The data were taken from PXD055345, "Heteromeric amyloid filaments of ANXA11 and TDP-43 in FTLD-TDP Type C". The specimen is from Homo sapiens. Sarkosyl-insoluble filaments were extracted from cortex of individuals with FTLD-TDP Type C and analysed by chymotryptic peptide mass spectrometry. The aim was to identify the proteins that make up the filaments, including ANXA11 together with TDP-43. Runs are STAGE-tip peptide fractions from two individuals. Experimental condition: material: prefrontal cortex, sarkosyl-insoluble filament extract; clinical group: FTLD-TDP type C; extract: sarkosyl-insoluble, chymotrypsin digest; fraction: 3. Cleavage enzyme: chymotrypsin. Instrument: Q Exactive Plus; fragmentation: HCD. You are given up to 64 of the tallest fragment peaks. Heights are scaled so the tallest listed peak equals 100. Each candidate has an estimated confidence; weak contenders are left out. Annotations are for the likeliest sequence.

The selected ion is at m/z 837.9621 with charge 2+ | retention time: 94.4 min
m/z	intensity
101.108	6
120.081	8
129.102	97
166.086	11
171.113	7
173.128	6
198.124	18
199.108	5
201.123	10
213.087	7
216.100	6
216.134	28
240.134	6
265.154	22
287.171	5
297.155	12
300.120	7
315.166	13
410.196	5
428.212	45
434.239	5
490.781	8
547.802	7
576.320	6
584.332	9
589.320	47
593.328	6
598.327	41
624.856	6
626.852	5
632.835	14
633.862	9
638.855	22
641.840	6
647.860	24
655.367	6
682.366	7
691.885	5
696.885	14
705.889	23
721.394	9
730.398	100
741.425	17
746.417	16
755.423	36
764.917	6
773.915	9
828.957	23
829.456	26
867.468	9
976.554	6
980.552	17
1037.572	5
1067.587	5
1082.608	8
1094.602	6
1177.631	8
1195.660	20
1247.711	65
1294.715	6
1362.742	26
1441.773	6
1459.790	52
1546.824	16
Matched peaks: 166.086 is y1 +F, 265.154 is y2 +V, 593.328 is y6, 976.554 is y9 +RNI, 1247.711 is y12 +GTI, 1362.742 is y13 +N[Deamidated], 1459.790 is y14 +P, 730.398 is y14++, 1546.824 is y15 +S, 773.915 is y15++, 216.134 is b2 +KS, 428.212 is b4 +PN[Deamidated], 626.852 is b12++, 655.367 is b13++ +G, 705.889 is b14++ +T, 755.423 is b15++ +V, 1441.773 is y14-H2O, 721.394 is y14-H2O++, 764.917 is y15-H2O++, 198.124 is b2-H2O, 199.108 is b2-NH3, 696.885 is b14-H2O++, 746.417 is b15-H2O++, 101.108 is a1, 828.957 is p-H2O++, 829.456 is p-NH3++, 171.113 is int LG, 173.128 is int TV-CO, 201.123 is int TV, 213.087 is int PN[Deamidated], 300.120 is int SPN[Deamidated], 315.166 is int GGTV, 120.081 is Imm-F
First choice: KSPN[Deamidated]GTIRNILGGTVF (0.99)
Modified residues: deamidation on N4 | Chemical formula: C74H123N21O23 | Calculated mass: 1673.9101 Da | Error: -0.3 ppm | Explained intensity: 59% | Cleavages seen: 10 of 15 | Residues the ladder does not order: G5-I7, R8-I10, L11-G12